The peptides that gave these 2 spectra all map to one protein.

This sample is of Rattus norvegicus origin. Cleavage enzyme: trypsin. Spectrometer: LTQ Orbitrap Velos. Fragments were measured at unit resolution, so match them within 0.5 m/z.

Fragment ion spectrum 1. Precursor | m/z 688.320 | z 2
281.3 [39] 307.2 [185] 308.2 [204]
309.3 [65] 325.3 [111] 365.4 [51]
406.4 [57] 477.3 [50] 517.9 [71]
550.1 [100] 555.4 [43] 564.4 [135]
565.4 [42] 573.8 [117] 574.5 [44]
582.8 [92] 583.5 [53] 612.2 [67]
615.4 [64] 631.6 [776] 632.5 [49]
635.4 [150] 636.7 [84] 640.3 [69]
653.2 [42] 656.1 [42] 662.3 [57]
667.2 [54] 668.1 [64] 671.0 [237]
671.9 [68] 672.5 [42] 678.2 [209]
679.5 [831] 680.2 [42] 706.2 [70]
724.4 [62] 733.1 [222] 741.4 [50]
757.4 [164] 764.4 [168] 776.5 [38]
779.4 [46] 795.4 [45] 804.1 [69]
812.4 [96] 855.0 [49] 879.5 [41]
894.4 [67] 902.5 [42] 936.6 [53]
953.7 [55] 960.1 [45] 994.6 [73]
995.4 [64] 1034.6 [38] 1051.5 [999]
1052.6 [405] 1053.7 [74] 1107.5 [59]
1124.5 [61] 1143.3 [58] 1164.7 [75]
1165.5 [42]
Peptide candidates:
1. NPLGDDEASATASK (0.99)
Ions assigned: {"307.2": "b3-H2O", "308.2": "b3-NH3", "325.3": "b3", "406.4": "y4", "477.3": "y5", "564.4": "y6", "565.4": "y6 iso1", "573.8": "y12-H2O(2+)", "582.8": "y12(2+)", "631.6": "y13(2+)", "635.4": "y7", "679.5": "p-H2O(2+)", "724.4": "b7-NH3", "741.4": "b7", "764.4": "y8", "795.4": "b8-NH3", "812.4": "b8", "879.5": "y9", "994.6": "y10", "1051.5": "y11", "1052.6": "y11 iso1", "1124.5": "b12-H2O", "1164.7": "y12", "1165.5": "y12 iso1"}

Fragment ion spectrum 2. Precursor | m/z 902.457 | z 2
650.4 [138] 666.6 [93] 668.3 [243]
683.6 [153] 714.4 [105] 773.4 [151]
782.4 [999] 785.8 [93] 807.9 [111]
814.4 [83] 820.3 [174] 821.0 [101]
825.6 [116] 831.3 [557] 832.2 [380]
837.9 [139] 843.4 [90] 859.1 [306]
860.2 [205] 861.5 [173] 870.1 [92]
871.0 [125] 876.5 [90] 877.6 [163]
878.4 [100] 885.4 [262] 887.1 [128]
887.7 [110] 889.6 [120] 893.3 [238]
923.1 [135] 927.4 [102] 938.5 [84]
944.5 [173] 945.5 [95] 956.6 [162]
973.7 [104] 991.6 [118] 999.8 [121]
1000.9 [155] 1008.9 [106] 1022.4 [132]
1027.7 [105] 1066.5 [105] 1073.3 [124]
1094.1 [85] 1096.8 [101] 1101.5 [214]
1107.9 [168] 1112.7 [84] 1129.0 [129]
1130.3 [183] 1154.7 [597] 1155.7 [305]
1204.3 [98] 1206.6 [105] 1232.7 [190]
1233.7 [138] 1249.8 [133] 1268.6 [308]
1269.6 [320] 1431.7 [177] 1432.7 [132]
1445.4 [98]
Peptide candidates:
1. TASIYNPIIYIM(+15.99)M(+15.99)NK (0.99)
Ions assigned: {"650.4": "b6", "668.3": "y5", "831.3": "y6", "832.2": "y6 iso1", "843.4": "b8-NH3", "927.4": "y7-NH3", "944.5": "y7", "945.5": "y7 iso1", "956.6": "b9-NH3", "973.7": "b9", "1154.7": "y9", "1155.7": "y9 iso1", "1232.7": "b11-NH3", "1233.7": "b11-NH3 iso1", "1249.8": "b11", "1268.6": "y10", "1431.7": "y11", "1432.7": "y11 iso1"}

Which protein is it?
Rhodopsin (Rho, P51489).

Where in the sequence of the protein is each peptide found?
TASIYNPIIYIMMNK (297-311), NPLGDDEASATASK (326-339).

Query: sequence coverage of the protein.
Sequence coverage is 8% (29 of 348 residues).